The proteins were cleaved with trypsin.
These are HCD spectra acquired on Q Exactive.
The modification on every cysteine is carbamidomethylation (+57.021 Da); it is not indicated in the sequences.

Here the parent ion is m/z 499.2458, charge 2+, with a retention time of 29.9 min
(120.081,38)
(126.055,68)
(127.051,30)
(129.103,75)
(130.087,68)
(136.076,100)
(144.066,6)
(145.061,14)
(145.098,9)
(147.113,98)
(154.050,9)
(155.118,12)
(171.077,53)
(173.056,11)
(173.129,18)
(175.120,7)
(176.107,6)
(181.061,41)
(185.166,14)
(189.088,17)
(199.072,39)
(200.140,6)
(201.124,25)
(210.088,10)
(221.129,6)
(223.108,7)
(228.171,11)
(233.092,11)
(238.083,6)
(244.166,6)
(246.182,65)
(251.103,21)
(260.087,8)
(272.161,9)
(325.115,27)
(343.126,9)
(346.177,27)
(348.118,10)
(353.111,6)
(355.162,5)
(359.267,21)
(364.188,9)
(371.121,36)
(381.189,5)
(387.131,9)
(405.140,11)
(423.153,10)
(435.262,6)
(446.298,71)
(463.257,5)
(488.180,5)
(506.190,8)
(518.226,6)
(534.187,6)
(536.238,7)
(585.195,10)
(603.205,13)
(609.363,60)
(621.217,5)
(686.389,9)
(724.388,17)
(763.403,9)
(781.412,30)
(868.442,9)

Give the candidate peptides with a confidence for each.
ESGDYSLVK (prob. 0.99)

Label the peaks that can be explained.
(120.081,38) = none
(126.055,68) = none
(127.051,30) = internal-SG-18
(129.103,75) = y1-18
(130.087,68) = y1-17
(136.076,100) = immonium Y
(144.066,6) = none
(145.061,14) = internal-SG
(145.098,9) = none
(147.113,98) = y1
(154.050,9) = none
(155.118,12) = none
(171.077,53) = none
(173.056,11) = internal-GD
(173.129,18) = internal-SL-28
(175.120,7) = none
(176.107,6) = none
(181.061,41) = none
(185.166,14) = none
(189.088,17) = a2
(199.072,39) = b2-18
(200.140,6) = none
(201.124,25) = internal-SL
(210.088,10) = none
(221.129,6) = none
(223.108,7) = internal-YS-28
(228.171,11) = y2-18
(233.092,11) = internal-YS-18
(238.083,6) = none
(244.166,6) = none
(246.182,65) = y2
(251.103,21) = internal-YS
(260.087,8) = internal-SGD
(272.161,9) = none
(325.115,27) = none
(343.126,9) = none
(346.177,27) = internal-YSL-18
(348.118,10) = none
(353.111,6) = none
(355.162,5) = none
(359.267,21) = y3
(364.188,9) = internal-YSL
(371.121,36) = b4-18
(381.189,5) = none
(387.131,9) = none
(405.140,11) = none
(423.153,10) = internal-SGDY
(435.262,6) = none
(446.298,71) = y4
(463.257,5) = internal-YSLV
(488.180,5) = none
(506.190,8) = none
(518.226,6) = none
(534.187,6) = b5-18
(536.238,7) = none
(585.195,10) = none
(603.205,13) = none
(609.363,60) = y5
(621.217,5) = b6-18
(686.389,9) = none
(724.388,17) = y6
(763.403,9) = y7-18
(781.412,30) = y7
(868.442,9) = y8

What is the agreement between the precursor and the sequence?
The calculated m/z comes out at 499.2455, for an error of +0.7 ppm.

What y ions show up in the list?
y1, y2, y3, y4, y5, y6, y7 and y8.

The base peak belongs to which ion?
m/z 136.076 = immonium Y; the immonium ion of tyrosine.

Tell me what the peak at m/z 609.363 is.
m/z 609.363 is y5: the last 5 residues (YSLVK), charge 1+.